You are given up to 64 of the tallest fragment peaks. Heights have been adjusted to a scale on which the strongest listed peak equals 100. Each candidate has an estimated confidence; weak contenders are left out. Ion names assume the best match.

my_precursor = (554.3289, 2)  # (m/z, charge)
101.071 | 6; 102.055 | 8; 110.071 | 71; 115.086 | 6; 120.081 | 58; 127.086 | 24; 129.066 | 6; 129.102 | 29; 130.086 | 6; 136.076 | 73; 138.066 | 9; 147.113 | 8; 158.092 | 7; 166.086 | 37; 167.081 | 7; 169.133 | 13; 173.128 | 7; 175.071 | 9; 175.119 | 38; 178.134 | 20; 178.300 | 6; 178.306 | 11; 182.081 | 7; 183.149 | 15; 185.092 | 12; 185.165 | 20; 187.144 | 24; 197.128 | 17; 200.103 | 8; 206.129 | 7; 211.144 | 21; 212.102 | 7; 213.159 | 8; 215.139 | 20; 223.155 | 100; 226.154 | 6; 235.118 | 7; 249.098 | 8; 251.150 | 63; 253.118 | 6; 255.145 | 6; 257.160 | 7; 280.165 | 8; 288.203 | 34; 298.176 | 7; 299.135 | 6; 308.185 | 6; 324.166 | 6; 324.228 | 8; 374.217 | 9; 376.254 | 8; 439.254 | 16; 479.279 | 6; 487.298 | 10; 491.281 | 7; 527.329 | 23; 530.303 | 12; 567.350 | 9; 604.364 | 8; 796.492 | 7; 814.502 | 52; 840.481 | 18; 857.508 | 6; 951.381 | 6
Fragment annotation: -
Best match: unidentified
Observed mass: 1106.643 Da

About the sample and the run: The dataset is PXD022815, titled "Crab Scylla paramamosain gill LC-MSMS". Biological source: Scylla paramamosain. Proteolysis was carried out with trypsin. Measured on Orbitrap Fusion Lumos (HCD).